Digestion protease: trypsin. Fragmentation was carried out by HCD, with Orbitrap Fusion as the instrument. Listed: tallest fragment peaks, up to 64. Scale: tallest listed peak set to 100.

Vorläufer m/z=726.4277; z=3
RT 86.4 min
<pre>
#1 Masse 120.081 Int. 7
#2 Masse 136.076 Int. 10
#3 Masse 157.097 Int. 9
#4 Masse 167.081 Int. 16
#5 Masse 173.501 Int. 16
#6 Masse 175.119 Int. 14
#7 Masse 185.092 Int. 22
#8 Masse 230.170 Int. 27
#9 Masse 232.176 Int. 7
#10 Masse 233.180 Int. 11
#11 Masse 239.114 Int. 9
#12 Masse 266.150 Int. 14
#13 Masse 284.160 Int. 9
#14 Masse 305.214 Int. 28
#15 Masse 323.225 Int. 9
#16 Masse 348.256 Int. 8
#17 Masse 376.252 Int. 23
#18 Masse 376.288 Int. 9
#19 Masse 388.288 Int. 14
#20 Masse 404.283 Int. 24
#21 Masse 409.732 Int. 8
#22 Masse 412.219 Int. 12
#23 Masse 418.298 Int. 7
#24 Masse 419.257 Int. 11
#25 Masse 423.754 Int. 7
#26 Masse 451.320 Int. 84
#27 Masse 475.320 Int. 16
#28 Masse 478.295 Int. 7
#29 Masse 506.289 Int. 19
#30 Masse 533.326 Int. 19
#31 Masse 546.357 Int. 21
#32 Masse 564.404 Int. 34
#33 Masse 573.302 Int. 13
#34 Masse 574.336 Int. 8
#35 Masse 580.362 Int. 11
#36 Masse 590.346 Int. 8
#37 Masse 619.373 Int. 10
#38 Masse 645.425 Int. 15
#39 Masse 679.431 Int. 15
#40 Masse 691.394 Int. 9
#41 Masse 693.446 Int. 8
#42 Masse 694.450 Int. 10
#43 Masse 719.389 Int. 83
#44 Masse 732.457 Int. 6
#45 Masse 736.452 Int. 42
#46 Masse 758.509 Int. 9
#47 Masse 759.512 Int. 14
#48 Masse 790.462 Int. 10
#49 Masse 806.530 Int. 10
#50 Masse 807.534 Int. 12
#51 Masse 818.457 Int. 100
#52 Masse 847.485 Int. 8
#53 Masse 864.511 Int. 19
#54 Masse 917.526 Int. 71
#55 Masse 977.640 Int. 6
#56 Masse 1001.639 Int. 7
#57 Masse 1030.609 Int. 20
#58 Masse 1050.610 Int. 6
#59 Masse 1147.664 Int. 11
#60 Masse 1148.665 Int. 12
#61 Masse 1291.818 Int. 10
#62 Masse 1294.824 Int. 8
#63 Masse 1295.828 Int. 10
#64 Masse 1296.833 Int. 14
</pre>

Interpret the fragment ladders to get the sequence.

Precursor: m/z 726.4277; charge: 3+; neutral mass: 2176.261 Da.

y ladder, read from the C-terminal end, beginning with water plus a proton (19.018):
y1 451.320: +432.302 = K(+304.21)
y2 564.404: +113.084 = L/I
y3 679.431: +115.027 = D
y4 736.452: +57.021 = G
y5 864.511: +128.059 = Q
y? 1050.610: +186.099 = possibly W, or S + V (order not shown)
y? 1147.664: +97.054 = P
Delta mass, final y ion to intact peptide (MH+): 1029.60 = unidentified residues

b ions in order from the N-terminus, measured from a proton (1.007):
b1 404.283: +403.276 = V with the terminal +304.21
b2 533.326: +129.043 = E
b3 590.346: +57.020 = G
b4 719.389: +129.043 = E
b5 818.457: +99.068 = V
b6 917.526: +99.069 = V
b7 1030.609: +113.083 = L/I

That gives (tmtpro)-VEGEVVLP<gap 186.099>QGDLK(tmtpro); these steps do not settle the rest. L = Leu or Ile.

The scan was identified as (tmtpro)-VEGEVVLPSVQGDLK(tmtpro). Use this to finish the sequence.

SV accounts for the 186.099 gap (calc. 186.100).
Whole peptide: calculated 2176.260 Da, measured 2176.261.

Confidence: 0.99
Fragment matches: 451.32 = y1, 564.40 = y2, 679.43 = y3, 736.45 = y4, 864.51 = y5, 1050.61 = y7, 1147.66 = y8, 574.34 = y8 2+, 404.28 = b1, 533.33 = b2, 590.35 = b3, 719.39 = b4, 818.46 = b5, 917.53 = b6, 1030.61 = b7, 847.49 = y5-NH3, 423.75 = y5-H2O 2+, 376.29 = a1, 691.39 = a4, 790.46 = a5, 157.10 = PS-CO internal, 167.08 = PS-H2O internal, 185.09 = PS internal, 266.15 = PSV-H2O internal, 284.16 = PSV internal, 412.22 = PSVQ internal, 305.21 = intact tag, 1148.67 = y8 iso1